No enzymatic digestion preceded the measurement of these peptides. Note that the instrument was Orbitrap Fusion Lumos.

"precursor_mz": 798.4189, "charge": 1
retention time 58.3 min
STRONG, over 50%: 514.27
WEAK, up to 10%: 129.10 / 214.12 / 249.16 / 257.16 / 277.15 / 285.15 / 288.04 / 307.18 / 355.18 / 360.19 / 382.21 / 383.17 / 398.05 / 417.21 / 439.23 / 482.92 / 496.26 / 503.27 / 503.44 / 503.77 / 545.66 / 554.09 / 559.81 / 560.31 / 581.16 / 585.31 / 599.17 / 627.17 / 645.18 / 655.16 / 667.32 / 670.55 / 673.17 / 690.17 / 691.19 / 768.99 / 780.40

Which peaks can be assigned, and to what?
y3 +PML (360.19), y4 +G (417.21), y5 +P (514.27), y6 +A (585.31), b3 +AAA (214.12), b4 +A (285.15), b5 +P (382.21), b6 +G (439.23), b8 +PM (667.32), a4 (257.16), parent-18 (780.40), int PGPM (383.17)

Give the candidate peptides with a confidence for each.
AAAAPGPML
Conf.: almost certain
Alternatives: nothing close